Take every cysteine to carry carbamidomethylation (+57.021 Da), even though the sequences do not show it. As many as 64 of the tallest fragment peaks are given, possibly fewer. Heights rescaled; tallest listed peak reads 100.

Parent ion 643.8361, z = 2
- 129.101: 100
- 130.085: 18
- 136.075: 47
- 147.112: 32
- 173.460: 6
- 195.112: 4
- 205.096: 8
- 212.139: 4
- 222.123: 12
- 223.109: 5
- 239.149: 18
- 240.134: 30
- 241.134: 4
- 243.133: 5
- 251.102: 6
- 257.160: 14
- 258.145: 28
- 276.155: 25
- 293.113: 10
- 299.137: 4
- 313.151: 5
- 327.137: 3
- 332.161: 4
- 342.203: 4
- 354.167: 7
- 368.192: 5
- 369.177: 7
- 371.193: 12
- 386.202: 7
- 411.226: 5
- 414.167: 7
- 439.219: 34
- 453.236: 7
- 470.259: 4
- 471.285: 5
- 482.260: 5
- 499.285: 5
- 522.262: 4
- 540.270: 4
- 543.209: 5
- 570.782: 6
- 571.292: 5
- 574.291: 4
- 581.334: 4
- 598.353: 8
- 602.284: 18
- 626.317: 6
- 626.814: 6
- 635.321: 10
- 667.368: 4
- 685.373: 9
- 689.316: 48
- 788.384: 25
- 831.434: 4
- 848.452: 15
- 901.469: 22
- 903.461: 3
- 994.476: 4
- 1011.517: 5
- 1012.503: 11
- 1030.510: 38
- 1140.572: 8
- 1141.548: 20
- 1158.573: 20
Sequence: KQELVSYYEK (0.99)
Modifications: none; Calculated mass: 1285.6554 Da; Precursor error: +1.7 ppm; Intensity explained: 86%; Taxon: Fusobacterium nucleatum
Ions assigned:
129.101	y1-H2O+
130.085	y1-NH3+
136.075	Imm-Y
147.112	y1+
223.109	int SY-CO
239.149	b2-H2O+
240.134	b2-NH3+
243.133	int EL
251.102	int SY
257.160	b2+
258.145	y2-H2O+
276.155	y2+
293.113	int YE
299.137	int YY-CO
327.137	int YY
342.203	int ELV
368.192	b3-H2O+
369.177	b3-NH3+
371.193	int QEL
386.202	b3+
414.167	int SYY
439.219	y3+
470.259	int QELV
482.260	b4-NH3+
499.285	b4+
543.209	int SYYE
570.782	b9++
581.334	b5-NH3+
598.353	b5+
602.284	y4+
635.321	prec-NH3++
689.316	y5+
788.384	y6+
831.434	b7-NH3+
848.452	b7+
901.469	y7+
994.476	b8-NH3+
1011.517	b8+
1012.503	y8-H2O+
1030.510	y8+
1140.572	b9+
1141.548	y9-NH3+
1158.573	y9+

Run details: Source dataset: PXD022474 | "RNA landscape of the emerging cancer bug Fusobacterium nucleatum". Derived from Fusobacterium nucleatum subsp. nucleatum ATCC 23726. Sample details: strain: ATCC 23726. The digesting enzyme was trypsin. Acquisition details: instrument Orbitrap Fusion, fragmentation HCD.